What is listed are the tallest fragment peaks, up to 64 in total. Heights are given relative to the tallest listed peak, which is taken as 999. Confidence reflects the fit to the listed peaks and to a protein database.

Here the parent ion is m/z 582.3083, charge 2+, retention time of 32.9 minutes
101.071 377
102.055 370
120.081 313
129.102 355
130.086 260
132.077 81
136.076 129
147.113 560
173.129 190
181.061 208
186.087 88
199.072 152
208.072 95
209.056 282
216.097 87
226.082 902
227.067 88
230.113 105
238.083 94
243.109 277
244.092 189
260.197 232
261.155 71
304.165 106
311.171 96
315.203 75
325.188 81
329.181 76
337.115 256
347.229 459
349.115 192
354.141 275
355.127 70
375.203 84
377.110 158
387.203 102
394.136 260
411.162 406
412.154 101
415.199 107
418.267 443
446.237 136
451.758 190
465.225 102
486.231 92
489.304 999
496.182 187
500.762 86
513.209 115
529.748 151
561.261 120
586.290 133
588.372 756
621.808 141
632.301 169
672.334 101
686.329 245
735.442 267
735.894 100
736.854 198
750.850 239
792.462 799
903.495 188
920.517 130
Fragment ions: 147.113 is y1, 260.197 is y2, 347.229 is y3, 418.267 is y4, 489.304 is y5, 588.372 is y6, 735.442 is y7, 792.462 is y8, 920.517 is y9, 244.092 is b2, 129.102 is y1-H2O, 130.086 is y1-NH3, 903.495 is y9-NH3, 451.758 is y9-H2O²⁺, 226.082 is b2-H2O, 227.067 is b2-NH3, 354.141 is b3-H2O, 355.127 is b3-NH3, 411.162 is b4-H2O, 102.055 is a1, 216.097 is a2, 186.087 is QG internal, 230.113 is AAS internal, 243.109 is NQ internal, 304.165 is GFV internal, 329.181 is VAAS internal, 375.203 is GFVA internal, 101.071 is imm. Q, 120.081 is imm. F
Plausible peptides:
1. ENQGFVAASIK - 0.99
PTMs: none; Chemical formula: C51H82N14O17; Precursor error: +3.3 ppm; Backbone bonds with an ion: 9 of 10; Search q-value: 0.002; Measured neutral mass: 1162.602 Da; Specificity: one end was not made by the enzyme; Order not fixed by the main ion series: E1-N2

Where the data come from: Species of origin: Drosophila melanogaster. Experimental condition: strain: w1118; material: ovary; genotype: wild type (control); time: 3-5 days old; treatment: Nxf3 immunoprecipitation; extract: anti-Nxf3 immunoprecipitate, on-bead trypsin digest. Digested with trypsin. Instrument: Q Exactive HF; fragmentation: HCD.